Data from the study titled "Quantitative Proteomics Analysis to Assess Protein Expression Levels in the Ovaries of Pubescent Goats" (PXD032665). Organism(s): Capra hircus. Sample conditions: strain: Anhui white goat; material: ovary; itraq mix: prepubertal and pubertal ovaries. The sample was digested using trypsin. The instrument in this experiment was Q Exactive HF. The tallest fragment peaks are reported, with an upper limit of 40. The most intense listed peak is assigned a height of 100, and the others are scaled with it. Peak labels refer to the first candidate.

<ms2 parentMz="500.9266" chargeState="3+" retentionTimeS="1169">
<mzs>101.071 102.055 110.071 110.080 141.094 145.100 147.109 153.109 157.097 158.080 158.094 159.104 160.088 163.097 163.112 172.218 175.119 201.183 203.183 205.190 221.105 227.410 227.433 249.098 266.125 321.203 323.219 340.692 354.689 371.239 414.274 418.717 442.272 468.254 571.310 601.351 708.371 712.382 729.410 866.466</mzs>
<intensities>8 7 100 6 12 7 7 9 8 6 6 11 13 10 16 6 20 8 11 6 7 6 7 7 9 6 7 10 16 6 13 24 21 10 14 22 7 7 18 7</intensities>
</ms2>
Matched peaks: 110.07: Imm-H, 418.72: b4++, 601.35: y5-CH4SO, 442.27: b1, 175.12: y1, 729.41: y6-CH4SO, 354.69: b3++, 571.31: b2, 414.27: a1, 468.25: b5++, 266.13: internal-HQ, 101.07: Imm-Q, 708.37: b3, 866.47: y7-CH4SO, 102.06: Imm-E, 158.09: y1-NH3
Possible peptides:
  (itraq8)-HEHQVM(ox)LMR (medium, 65%)
  (itraq8)-HEHQVMLM(ox)R (very low, 35%)
Neutral mass: 1499.758 Da